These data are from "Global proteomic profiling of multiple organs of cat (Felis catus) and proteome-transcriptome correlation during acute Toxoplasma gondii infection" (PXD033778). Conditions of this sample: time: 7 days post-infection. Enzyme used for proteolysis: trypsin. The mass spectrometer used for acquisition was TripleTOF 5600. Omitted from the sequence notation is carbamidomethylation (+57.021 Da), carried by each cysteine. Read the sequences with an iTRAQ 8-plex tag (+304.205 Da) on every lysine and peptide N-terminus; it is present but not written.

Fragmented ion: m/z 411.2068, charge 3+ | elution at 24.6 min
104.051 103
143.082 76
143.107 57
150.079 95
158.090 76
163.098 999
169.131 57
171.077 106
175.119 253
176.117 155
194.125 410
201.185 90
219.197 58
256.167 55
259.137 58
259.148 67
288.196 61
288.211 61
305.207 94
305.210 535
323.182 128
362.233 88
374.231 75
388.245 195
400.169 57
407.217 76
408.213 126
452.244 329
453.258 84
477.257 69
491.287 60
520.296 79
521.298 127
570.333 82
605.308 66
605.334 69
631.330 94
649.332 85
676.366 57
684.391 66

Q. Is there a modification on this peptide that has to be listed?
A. Yes: oxidation on M1.

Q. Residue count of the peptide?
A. 7 residues.

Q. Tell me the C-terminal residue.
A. Arginine [R].

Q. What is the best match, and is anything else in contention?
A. M[+15.9949]MEIMTR
Match probability: 0.95
Other contenders: none found

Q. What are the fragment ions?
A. 104.051 immonium M; 158.090 y1-NH3; 175.119 y1; 259.137 y2-NH3; 452.244 b1; 520.296 y4; 631.330 y5-H2O; 649.332 y5

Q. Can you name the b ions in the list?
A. b1.

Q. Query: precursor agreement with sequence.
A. Expected m/z 411.2099; deviation -7.4 ppm.

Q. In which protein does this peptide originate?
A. Small ribosomal subunit protein eS1 (RPS3A, P61246), residues 164 to 170 (other genes whose proteins hold it: 2).

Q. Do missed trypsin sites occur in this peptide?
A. The peptide contains none.